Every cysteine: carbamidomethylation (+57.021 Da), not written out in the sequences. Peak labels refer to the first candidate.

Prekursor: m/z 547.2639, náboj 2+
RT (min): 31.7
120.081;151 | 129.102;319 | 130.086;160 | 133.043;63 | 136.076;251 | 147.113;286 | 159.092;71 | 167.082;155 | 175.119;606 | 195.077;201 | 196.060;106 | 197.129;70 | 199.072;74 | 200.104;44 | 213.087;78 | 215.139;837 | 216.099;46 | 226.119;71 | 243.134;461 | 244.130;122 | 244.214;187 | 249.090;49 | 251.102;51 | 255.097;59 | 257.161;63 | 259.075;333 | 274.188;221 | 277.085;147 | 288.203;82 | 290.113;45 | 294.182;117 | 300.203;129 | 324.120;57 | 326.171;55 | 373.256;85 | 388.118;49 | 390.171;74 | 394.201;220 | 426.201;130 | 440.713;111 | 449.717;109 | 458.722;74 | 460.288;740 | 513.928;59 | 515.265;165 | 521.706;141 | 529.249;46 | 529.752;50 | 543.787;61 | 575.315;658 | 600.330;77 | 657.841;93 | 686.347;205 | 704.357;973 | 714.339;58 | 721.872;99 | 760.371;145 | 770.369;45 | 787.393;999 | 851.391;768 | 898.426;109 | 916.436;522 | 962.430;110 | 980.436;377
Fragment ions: 175.119 y1, 274.188 y2, 373.256 y3, 460.288 y4, 575.315 y5, 704.357 y6, 851.391 y7, 426.201 y7^2, 980.436 y8, 243.134 b2, 390.171 b3, 257.161 y2-NH3, 686.347 y6-H2O, 787.393 y7-CH4SO, 394.201 y7-CH4SO^2, 916.436 y8-CH4SO, 962.430 y8-H2O, 326.171 b3-CH4SO, 215.139 a2, 515.265 precursor-CH4SO^2, 249.090 internal EM(ox)-CO, 259.075 internal EM(ox)-H2O, 277.085 internal EM(ox)
Best candidate: IEM(ox)EDSVVR
P(correct): 99%
Other candidates: none in contention
Chemical formula: C44H76N12O18S | Error: +1.0 ppm | Explained intensity: 67% | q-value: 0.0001 | Protein match: Inositol polyphosphate 5-phosphatase, putative (EHI_153490, C4LSE0) | Organism: Entamoeba histolytica | Measured neutral mass: 1092.513 Da

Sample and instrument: The sample was obtained from Entamoeba histolytica HM-1:IMSS. Sample details: strain: HM-1:IMSS; material: trophozoites; genotype: empty vector (pEhEx-HA mock); treatment: DSP crosslinking; medium: BIS medium; extract: anti-HA co-immunoprecipitation eluate. Protease for the digest: trypsin. Analysis was carried out on Orbitrap Fusion Lumos.